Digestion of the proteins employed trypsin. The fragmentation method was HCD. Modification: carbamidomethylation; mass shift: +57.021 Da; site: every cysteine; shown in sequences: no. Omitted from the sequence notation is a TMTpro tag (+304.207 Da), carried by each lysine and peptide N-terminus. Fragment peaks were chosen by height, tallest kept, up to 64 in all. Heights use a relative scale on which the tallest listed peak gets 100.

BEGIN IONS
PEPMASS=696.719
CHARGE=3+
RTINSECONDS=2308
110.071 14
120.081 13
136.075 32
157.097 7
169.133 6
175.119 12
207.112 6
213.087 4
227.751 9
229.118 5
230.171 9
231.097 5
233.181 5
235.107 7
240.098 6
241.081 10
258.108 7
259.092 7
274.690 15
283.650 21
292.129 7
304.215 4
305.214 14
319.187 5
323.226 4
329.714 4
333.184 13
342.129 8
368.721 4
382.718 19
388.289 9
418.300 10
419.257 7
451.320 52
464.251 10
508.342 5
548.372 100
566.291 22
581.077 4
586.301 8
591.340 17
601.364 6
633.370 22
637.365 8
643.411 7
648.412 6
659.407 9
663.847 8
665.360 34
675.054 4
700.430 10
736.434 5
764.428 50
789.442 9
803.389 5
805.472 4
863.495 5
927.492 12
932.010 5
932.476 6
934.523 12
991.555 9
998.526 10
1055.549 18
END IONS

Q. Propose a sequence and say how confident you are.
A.
1) NM[+15.9949]VVYAGVEEQPK	0.90

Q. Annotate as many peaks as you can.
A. 548.372 [y2] | 451.320 [y1] | 764.428 [b4] | 665.360 [b3] | 136.075 [Y immonium] | 566.291 [b2] | 1055.549 [b7] | 274.690 [y2^2] | 305.214 [intact tag] | 927.492 [b5] | 934.523 [y5] | 241.081 [internal-EE-H2O] | 700.430 [b4-CH4SO] | 998.526 [b6] | 659.407 [y3-NH3] | 991.555 [b7-CH4SO] | 637.365 [a3] | 157.097 [internal-GV] | 292.129 [internal-YAG] | 419.257 [b1] | 259.092 [internal-EE] | 235.107 [internal-YA] | 258.108 [internal-EQ] | 601.364 [b3-CH4SO] | 240.098 [internal-EQ-H2O] | 207.112 [internal-YA-CO] | 229.118 [internal-VE] | 736.434 [a4] | 231.097 [internal-EE-CO] | 863.495 [b5-CH4SO] | 805.472 [y4]

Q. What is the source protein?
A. Proteasome activator complex subunit 4 (PSME4, Q14997), residues 1282 to 1294.

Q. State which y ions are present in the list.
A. y1, y2, y4 and y5.

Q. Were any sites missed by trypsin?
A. None.